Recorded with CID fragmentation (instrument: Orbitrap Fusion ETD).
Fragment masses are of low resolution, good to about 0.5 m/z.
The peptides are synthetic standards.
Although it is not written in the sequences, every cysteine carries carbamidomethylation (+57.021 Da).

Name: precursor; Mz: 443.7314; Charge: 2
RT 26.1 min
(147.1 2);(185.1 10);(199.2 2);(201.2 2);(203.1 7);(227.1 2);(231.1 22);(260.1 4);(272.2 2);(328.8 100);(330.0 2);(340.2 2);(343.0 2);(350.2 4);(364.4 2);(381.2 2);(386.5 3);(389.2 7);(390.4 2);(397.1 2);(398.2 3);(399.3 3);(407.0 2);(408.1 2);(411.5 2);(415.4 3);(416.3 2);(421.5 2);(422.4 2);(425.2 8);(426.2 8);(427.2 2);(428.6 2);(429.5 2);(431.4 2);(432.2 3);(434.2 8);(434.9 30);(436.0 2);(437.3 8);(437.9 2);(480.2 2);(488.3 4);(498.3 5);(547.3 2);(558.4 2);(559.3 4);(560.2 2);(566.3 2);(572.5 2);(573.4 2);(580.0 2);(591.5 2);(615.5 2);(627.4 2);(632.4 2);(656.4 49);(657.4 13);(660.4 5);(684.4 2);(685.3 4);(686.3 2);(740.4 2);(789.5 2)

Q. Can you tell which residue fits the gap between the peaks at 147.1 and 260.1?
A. With a residue mass of 113.1, leucine or isoleucine (L/I) matches the gap of 113.0.

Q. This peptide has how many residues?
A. Peptide length = 8 residues.

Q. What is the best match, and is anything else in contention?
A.
#1 DDPAVELK (99%)

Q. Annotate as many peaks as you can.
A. y1 at 147.1, a2 at 203.1, b2 at 231.1, y2 at 260.1, y6^2+ at 328.8, y3 at 389.2, y3 isotope at 390.4, b4 at 399.3, parent-H2O^2+ at 434.9, b5-H2O at 480.2, y4 at 488.3, b5 at 498.3, y5 at 559.3, y5 isotope at 560.2, y6 at 656.4, y6 isotope at 657.4, b7 at 740.4

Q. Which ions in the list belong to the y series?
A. y1, y2, y3, y4, y5 and y6.

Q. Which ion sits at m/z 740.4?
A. m/z 740.4 is identified as b7, representing the first 7 residues (DDPAVEL), charge 1+.

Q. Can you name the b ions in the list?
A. b2, b4, b5 and b7.